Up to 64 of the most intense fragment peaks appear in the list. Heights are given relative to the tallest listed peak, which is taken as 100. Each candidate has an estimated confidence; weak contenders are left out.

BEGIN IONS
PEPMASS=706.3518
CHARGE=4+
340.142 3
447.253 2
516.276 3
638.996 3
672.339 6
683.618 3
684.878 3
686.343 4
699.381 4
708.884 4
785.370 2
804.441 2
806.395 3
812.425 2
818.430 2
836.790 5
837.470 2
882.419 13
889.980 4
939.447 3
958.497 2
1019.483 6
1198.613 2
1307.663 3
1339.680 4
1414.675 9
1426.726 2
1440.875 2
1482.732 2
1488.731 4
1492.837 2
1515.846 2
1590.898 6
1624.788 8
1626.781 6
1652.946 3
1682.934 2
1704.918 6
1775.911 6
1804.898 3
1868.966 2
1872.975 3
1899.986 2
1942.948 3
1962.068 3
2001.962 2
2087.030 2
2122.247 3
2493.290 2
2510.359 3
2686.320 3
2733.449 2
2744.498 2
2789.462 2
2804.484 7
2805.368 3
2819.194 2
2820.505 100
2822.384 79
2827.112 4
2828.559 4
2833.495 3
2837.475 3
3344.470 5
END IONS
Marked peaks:
516.28,y4
785.37,y7 +DGP
882.42,y8 +P
1019.48,y9 +H
1624.79,y14
1198.61,b10
1482.73,b12 +HF
340.14,b3-H2O
939.45,b8-H2O
2822.38,precursor
Peptide call: HGYHLTTFLQHFLAHHPDGPHFGR
ID confidence: 0.90
Mods: none
Share of listed intensity explained: 31%
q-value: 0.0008
Measured neutral mass: 2821.378 Da
Residues the ladder does not order: H1-Q10, H11-F12, L13-H15, D18-P20, H21-R24

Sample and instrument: Sample organism: Mus musculus. Sample conditions: treatment: proximity-dependent biotinylation of Lima1 interactors; extract: anti-biotin antibody enrichment of biotinylated peptides. Proteolysis was carried out with trypsin. The experiment used timsTOF Pro as its mass spectrometer. The software merged each recognised isotope cluster into one peak at charge 1.